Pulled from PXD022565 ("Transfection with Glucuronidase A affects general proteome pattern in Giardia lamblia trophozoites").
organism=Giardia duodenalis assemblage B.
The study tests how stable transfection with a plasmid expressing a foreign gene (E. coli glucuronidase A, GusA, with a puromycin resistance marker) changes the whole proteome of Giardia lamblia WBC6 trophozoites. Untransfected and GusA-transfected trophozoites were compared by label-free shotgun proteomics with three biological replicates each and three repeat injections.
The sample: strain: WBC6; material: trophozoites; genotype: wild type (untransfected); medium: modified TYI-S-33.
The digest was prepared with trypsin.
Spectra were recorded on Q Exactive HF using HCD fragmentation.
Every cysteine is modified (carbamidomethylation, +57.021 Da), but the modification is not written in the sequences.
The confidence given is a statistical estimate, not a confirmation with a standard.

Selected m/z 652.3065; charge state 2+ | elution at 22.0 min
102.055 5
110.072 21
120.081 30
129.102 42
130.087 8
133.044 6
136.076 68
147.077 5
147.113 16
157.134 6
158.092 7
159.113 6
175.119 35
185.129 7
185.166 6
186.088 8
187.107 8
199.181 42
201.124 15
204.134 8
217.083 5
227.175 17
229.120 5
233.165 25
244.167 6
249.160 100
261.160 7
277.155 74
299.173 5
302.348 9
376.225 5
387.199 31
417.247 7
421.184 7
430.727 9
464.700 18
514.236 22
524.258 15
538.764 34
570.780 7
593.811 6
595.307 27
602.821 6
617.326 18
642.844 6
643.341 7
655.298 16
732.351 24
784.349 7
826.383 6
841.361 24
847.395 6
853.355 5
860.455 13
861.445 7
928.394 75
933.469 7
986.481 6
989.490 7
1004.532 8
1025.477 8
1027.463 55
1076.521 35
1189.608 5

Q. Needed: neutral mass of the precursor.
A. Take the m/z, subtract 1.00728, multiply what remains by 2, and you get 1302.598 Da.

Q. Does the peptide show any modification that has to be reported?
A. None to report.

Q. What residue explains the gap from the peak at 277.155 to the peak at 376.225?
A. For a gap of 99.070, the match is valine (V), with residue mass 99.068.

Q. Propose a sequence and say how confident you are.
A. YLVSGEMHPDR, near certain, 99%

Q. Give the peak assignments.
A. 102.055 (E immonium) | 110.072 (H immonium) | 136.076 (Y immonium) | 158.092 (y1-NH3) | 159.113 (internal VS-CO) | 175.119 (y1) | 187.107 (internal VS) | 249.160 (a2) | 277.155 (b2) | 376.225 (b3) | 387.199 (y3) | 421.184 (y7++) | 464.700 (y8++) | 514.236 (y9++) | 524.258 (y4) | 570.780 (y10++) | 655.298 (y5) | 841.361 (y7) | 928.394 (y8) | 1027.463 (y9)
Further peaks fit a co-eluting peptide: ILSEKDAELER (2+, m/z 651.85): 227.175 (b2) | 417.247 (y3) | 617.326 (y5) | 732.351 (y6) | 989.490 (y8) | 1076.521 (y9) | 1189.608 (y10)